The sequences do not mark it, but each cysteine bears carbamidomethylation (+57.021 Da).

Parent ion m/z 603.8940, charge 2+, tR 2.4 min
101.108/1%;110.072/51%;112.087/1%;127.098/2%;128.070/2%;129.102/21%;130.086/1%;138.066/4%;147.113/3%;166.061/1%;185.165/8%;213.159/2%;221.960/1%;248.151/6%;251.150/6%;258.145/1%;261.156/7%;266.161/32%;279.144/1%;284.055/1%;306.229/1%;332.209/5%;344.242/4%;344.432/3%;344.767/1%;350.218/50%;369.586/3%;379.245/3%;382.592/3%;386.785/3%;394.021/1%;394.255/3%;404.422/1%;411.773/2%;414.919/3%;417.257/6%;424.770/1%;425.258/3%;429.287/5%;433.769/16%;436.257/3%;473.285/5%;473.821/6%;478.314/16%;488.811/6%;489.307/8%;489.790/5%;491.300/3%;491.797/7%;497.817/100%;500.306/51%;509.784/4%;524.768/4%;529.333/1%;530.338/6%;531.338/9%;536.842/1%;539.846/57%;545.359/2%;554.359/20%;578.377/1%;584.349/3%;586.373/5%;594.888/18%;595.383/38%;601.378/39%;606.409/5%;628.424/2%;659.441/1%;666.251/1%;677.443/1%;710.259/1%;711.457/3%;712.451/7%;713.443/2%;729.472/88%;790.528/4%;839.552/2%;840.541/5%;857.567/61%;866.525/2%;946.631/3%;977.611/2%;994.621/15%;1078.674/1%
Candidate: VLHKKALRNK
Estimated confidence: 99%
Other candidates: none in contention
Chemical formula: C54H99N19O12
Theoretical neutral mass: 1205.7721 Da
Explained intensity: 73%
Bond coverage: 9 of 9
Measured neutral mass: 1205.773 Da
Order not fixed by the main ion series: none
Peaks accounted for: {"y1": 147.11, "y2": 261.16, "y3": 417.26, "y4": 530.34, "y5": 601.38, "y6": 729.47, "y7": 857.57, "y7++": 429.29, "y8": 994.62, "y8++": 497.82, "y9++": 554.36, "b2": 213.16, "b3": 350.22, "b4": 478.31, "b5": 606.41, "b6": 677.44, "b7": 790.53, "b8": 946.63, "b8++": 473.82, "y1-H2O": 129.10, "y1-NH3": 130.09, "y5-NH3": 584.35, "y6-NH3": 712.45, "y7-NH3": 840.54, "y8-NH3++": 489.31, "b3-H2O": 332.21, "b6-H2O": 659.44, "a2": 185.17, "p-H2O++": 594.89, "p-NH3++": 595.38, "int. LH": 251.15, "int. HK": 266.16, "int. LHK": 379.25, "int. HKK": 394.26, "Imm-K": 101.11, "Imm-H": 110.07, "Imm-R-NH3": 112.09}

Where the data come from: Sample: Homo sapiens. Recorded for this sample: strain: SUP-B15; material: cells; extract: HLA class I bound peptides (immunoprecipitation); method: Q Exactive. Fragmentation was done with HCD.